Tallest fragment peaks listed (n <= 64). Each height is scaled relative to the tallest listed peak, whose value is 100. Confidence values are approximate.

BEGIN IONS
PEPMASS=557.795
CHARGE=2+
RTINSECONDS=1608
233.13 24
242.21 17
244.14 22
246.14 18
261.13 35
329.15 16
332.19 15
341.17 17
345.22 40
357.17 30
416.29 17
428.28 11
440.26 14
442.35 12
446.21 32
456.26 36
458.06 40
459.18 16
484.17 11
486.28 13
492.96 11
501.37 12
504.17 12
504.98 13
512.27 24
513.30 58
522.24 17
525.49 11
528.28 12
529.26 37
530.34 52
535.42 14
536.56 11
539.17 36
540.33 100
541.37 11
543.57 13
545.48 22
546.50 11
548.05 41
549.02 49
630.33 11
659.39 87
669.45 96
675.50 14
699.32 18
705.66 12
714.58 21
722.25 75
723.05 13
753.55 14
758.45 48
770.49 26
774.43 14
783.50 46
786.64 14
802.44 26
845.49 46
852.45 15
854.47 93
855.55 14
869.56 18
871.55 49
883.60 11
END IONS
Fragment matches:
mz,ion
246.14,y2
416.29,y4
545.48,y5
659.39,y6
758.45,y7
871.55,y8
244.14,b2
357.17,b3
456.26,b4
699.32,b6
869.56,b8
513.30,b9^2
528.28,y5-NH3
852.45,b8-NH3
329.15,a3
428.28,a4
549.02,precursor-H2O^2
ID: DQLVNEGIRA [0.99]
Formula: C46H79N15O17
Theoretical neutral mass: 1113.5778 Da
Precursor neutral mass: 1113.575 Da

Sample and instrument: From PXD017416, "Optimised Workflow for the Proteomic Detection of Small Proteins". Derived from Bacillus subtilis subsp. subtilis str. 168. The sample: strain: 168 trp+; material: cells (intracellular proteins); extract: Lys-C digest; method: LTQ Orbitrap Elite, CID. Fragment ions were generated by CID. Fragment tolerance: 0.5 m/z.